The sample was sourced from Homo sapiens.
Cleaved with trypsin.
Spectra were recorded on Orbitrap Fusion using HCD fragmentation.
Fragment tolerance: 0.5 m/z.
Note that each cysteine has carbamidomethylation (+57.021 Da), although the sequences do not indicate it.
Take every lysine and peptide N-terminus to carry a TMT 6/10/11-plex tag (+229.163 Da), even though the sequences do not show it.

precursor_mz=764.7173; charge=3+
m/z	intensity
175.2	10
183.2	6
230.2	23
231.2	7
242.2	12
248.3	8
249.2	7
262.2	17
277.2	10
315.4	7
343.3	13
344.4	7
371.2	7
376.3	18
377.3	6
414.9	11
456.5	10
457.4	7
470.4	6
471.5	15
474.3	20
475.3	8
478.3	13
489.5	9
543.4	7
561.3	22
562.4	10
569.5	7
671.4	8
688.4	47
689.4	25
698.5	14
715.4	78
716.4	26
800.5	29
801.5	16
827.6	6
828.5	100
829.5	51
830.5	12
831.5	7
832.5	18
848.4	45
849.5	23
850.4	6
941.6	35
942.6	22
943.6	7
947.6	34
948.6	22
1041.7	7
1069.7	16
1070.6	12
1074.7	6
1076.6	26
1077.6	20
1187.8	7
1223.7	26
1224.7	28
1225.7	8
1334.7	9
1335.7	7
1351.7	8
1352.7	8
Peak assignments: 175.2 y1+ | 262.2 y2+ | 478.3 y4+ | 688.4 y6+ | 848.4 y7+ | 947.6 y8+ | 1076.6 y9+ | 1223.7 y10+ | 1351.7 y11+ | 474.3 b2+ | 561.3 b3+ | 715.4 b5+ | 828.5 b6+ | 414.9 b6++ | 941.6 b7+ | 471.5 b7++ | 1069.7 b8+ | 671.4 y6-NH3+ | 1334.7 y11-NH3+ | 543.4 b3-H2O+ | 800.5 a6+ | 1041.7 a8+ | 475.3 b2+ M+1 | 562.4 b3+ M+1 | 689.4 y6+ M+1 | 716.4 b5+ M+1 | 829.5 b6+ M+1 | 849.5 y7+ M+1 | 942.6 b7+ M+1 | 948.6 y8+ M+1 | 1070.6 b8+ M+1 | 1077.6 y9+ M+1 | 1335.7 y11-NH3+ M+1 | 1352.7 y11+ M+1
Candidates:
1. EDSPGLLQFEVCPLSESR | high
PTMs: only the fixed ones | Elemental formula: C96[13C]4H159N24[15N]O34S | Error: -0.3 ppm | Share of listed intensity explained: 73% | Cleavages seen: 13 of 17 | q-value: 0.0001 | Protein: Mediator of RNA polymerase II transcription subunit 1 (MED1, Q15648) | Protein's organism: Homo sapiens